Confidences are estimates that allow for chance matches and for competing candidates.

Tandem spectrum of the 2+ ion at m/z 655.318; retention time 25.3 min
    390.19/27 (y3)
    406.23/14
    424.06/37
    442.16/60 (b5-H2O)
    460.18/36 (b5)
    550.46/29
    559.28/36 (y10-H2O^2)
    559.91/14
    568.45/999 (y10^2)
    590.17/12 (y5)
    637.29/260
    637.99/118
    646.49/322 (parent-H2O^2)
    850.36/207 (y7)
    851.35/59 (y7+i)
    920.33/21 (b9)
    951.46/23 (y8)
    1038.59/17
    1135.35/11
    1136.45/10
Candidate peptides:
1. SSPSTPYTVNEK | 0.99
Modified residues: none
Bond coverage: 5 of 11
Protein match: Pyruvate:ferredoxin oxidoreductase (SAMN02745229_01393, A0A1M5XY24)
Position in protein: 857-868
Taxon: Butyrivibrio fibrisolvens
Residues the ladder does not order: P3-S4, P6-Y7, T8-V9, N10-K12

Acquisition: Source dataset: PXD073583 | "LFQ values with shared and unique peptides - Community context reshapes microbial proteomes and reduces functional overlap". Sample conditions: medium: YCFA medium. Digestion enzyme: trypsin. Peptides were fragmented with CID. Fragment masses are of low resolution, good to about 0.5 m/z.